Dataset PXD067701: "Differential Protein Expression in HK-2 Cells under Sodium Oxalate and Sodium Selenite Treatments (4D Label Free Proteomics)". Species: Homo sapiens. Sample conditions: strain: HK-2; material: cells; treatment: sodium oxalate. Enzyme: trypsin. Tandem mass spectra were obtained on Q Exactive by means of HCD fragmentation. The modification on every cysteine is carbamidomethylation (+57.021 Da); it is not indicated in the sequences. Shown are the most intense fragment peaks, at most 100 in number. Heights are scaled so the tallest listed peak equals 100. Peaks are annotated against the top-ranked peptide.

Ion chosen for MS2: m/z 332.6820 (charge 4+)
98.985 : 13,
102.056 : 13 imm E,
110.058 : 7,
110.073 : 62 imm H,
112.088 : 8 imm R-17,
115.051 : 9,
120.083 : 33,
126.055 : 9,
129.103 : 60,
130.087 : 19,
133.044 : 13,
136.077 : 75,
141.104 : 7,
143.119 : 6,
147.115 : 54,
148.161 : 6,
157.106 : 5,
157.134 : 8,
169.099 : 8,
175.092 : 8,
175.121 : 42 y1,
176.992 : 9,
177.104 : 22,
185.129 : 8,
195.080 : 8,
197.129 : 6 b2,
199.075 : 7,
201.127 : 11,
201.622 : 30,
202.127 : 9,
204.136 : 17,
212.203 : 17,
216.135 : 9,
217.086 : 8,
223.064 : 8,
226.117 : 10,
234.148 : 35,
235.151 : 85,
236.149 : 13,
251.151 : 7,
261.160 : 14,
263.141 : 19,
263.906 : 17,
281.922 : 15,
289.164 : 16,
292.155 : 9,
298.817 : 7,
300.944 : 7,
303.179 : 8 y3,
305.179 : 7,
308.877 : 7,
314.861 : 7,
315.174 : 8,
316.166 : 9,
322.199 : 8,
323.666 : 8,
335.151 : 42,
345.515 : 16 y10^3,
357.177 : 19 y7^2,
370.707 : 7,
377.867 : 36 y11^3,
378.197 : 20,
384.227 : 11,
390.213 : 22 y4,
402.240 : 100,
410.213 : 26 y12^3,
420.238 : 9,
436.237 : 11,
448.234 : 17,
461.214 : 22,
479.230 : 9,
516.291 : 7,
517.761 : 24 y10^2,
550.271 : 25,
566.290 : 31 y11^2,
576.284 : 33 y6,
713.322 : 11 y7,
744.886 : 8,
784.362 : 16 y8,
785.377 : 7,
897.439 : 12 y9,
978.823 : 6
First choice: VPPHLAHGESGAR (99%)
PTMs: none | Formula: C57H90N20O17 | Theoretical neutral mass: 1326.6793 Da | Matched intensity: 26% | Backbone bonds with an ion: 10 of 12 | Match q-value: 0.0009 | Protein: Peptidyl-prolyl cis-trans isomerase FKBP10 (FKBP10, Q96AY3) | Species: Homo sapiens | Stretches of unproven order: G8-E9, G11-A12